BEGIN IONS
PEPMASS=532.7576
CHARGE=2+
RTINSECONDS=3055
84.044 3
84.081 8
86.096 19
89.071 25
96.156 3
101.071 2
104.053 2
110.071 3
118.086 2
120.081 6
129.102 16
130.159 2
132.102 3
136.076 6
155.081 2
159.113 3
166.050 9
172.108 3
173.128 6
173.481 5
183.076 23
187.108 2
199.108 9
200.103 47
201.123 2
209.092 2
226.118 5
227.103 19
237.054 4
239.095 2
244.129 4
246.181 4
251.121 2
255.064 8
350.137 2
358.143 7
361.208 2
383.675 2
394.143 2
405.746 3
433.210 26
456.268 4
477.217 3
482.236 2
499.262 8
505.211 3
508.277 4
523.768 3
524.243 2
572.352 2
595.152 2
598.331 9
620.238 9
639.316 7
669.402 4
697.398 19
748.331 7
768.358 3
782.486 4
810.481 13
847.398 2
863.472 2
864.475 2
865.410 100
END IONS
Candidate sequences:
1) AQPEMFDKV (99%)
Modified residues: none
Formula: C47H73N11O15S
Protein match: tRNA (cytosine(34)-C(5))-methyltransferase, mitochondrial (NSUN3, Q9H649)
Location: 200-208
Observed mass: 1063.501 Da
Stretches of unproven order: A1-Q2
Fragment ions: y7 at 865.410 | b2 at 200.103 | y7++ at 433.210 | b2-NH3 at 183.076 | internal PE at 227.103 | internal PE-CO at 199.108 | internal PEMFD at 620.238 | K-NH3 immonium at 84.081 | internal PEM at 358.143 | y5 at 639.316 | internal PEMFDK at 748.331 | F immonium at 120.081 | internal QP at 226.118 | y2 at 246.181 | y4 at 508.277 | internal DK at 244.129 | E-H2O immonium at 84.044 | a2 at 172.108 | y6 at 768.358 | internal PEMF at 505.211 | y3 at 361.208 | y1 at 118.086 | precursor-NH3++ at 524.243 | y7-H2O at 847.398 | M immonium at 104.053 | internal MFD at 394.143 | Q immonium at 101.071 | internal PE-H2O at 209.092

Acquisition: The sample was taken from Homo sapiens. A protease was not used on the sample before the peptides were measured. Fragmentation by HCD; spectra measured on Orbitrap Fusion.